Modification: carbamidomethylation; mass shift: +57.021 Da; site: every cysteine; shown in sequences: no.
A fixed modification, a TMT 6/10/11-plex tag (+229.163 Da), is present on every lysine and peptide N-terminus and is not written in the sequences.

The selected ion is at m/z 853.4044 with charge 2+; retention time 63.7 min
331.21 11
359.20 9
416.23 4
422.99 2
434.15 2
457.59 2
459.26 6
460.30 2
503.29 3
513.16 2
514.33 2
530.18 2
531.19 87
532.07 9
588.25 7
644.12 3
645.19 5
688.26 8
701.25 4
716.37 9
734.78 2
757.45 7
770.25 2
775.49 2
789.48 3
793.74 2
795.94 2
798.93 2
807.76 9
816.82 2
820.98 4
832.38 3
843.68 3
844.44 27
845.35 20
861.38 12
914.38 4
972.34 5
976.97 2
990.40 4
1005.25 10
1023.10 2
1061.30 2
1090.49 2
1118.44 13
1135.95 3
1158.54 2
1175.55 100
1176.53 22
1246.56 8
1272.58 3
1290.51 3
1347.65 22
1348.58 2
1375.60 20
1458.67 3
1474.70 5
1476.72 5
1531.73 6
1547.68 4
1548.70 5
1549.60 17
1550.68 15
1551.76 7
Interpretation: EGDGGAECLQEVGR - secure
Modifications: only the fixed ones | Molecular formula: C65[13C]4H113N20[15N]O27S | Monoisotopic mass: 1704.7940 Da | Precursor error: +0.1 ppm | Matched intensity: 72% | Bonds covered: 11 of 13 | Precursor neutral mass: 1704.794 Da | Order not fixed by the main ion series: L9-Q10
What each peak is: {"701.25": "y6", "861.38": "y7 +C", "990.40": "y8 +E", "1175.55": "y11 +GGA", "1290.51": "y12 +D", "1347.65": "y13 +G", "359.20": "b1 +E", "416.23": "b2 +G", "531.19": "b3 +D", "645.19": "b5 +GG", "716.37": "b6 +A", "1005.25": "b8 +EC", "1246.56": "b10 +LQ", "1375.60": "b11 +E", "1474.70": "b12 +V", "1531.73": "b13 +G", "972.34": "y8-18", "1158.54": "y11-17", "1272.58": "y12-18", "513.16": "b3-18", "503.29": "a3", "688.26": "a6", "331.21": "y3 or a1", "1118.44": "b9 or y10", "844.44": "precursor-18^2+", "532.07": "b3 isotope", "1176.53": "y11 isotope", "1348.58": "y13 isotope"}

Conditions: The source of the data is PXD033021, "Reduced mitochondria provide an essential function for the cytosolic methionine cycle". The sample derives from Paratrimastix pyriformis. The sample: material: cells; tmt channels: differential centrifugation subcellular fractions (LOPIT). Proteolytic enzyme: trypsin. The fragmentation method was CID, and the measurements were made on Orbitrap Fusion. Fragment m/z values are accurate only to about 0.5.